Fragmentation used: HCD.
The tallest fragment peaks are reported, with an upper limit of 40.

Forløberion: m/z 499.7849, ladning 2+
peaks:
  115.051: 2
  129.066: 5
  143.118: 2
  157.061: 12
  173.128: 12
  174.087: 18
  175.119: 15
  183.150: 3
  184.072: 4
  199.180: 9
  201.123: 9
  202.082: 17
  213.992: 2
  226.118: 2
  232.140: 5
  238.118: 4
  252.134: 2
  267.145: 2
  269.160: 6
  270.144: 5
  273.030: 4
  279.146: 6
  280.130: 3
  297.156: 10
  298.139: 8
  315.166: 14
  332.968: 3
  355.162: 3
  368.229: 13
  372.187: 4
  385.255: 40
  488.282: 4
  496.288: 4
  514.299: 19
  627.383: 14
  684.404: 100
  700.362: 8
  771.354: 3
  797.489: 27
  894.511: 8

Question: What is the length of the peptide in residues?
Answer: The peptide has 9 residues.

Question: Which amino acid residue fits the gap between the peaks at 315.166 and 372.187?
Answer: Here the gap is 57.021, a match for glycine (G) with its residue mass of 57.021.

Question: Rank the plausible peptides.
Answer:
1. NSLGLEPLR [almost certain]

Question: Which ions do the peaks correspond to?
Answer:
175.12: y1
385.26: y3
514.30: y4
627.38: y5
684.40: y6
797.49: y7
202.08: b2
315.17: b3
372.19: b4
368.23: y3-NH3
496.29: y4-H2O
184.07: b2-H2O
297.16: b3-H2O
298.14: b3-NH3
355.16: b4-NH3
174.09: a2
173.13: int. SL-CO
201.12: int. SL

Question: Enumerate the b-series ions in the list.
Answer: b2, b3 and b4.